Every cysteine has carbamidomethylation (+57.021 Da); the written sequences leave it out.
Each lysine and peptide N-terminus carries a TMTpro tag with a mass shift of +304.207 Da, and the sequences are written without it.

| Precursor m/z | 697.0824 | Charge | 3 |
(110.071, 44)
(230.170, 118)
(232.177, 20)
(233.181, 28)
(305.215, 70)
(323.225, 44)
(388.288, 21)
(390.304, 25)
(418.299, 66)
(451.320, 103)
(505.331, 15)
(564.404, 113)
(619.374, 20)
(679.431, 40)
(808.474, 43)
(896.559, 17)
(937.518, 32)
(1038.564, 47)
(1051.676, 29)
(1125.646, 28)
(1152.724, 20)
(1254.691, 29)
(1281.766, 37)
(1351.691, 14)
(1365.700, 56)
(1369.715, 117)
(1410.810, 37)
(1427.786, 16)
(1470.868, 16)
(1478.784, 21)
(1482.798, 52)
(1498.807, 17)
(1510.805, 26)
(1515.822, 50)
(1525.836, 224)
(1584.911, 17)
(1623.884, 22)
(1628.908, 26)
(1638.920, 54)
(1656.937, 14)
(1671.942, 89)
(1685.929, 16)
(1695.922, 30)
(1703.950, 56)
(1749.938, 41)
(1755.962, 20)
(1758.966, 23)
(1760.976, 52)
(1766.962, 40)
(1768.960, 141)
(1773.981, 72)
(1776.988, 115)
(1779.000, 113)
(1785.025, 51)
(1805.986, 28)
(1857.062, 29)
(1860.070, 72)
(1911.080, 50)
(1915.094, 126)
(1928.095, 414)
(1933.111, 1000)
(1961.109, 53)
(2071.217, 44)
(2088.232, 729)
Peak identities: 451.320 is y1 +K; 564.404 is y2 +I; 679.431 is y3 +D; 808.474 is y4 +E; 937.518 is y5 +E; 1038.564 is y6 +T; 1470.868 is y7 +K; 1584.911 is y8 +N; 1671.942 is y9 +S; 418.299 is b1 +L; 505.331 is b2 +S; 619.374 is b3 +N; 1051.676 is b4 +K; 1152.724 is b5 +T; 1281.766 is b6 +E; 1410.810 is b7 +E; 1525.836 is b8 +D; 1638.920 is b9 +I; 390.304 is a1; 305.215 is cleaved tag
Sequence: LSNKTEEDIK, confident, 99%
Modifications: only the fixed ones
Calculated monoisotopic mass: 2088.2248 Da
Mass error: +0.3 ppm
Bonds covered: 9 of 9
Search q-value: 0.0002
Source protein: Growth arrest-specific protein 7 (Gas7, O55148)
Organism: Rattus norvegicus
Precursor neutral mass: 2088.225 Da
Order not fixed by the main ion series: none

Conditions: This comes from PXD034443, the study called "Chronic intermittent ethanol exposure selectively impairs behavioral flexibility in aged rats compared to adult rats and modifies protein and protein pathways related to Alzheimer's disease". The sample was prepared from Rattus norvegicus. Sample details: material: hippocampus; time: young adult (8 weeks old at start); tmt mix: ethanol gavage and water gavage rats; fraction: 5. Peptides were produced with trypsin as the protease. Spectrometer: Q Exactive HF.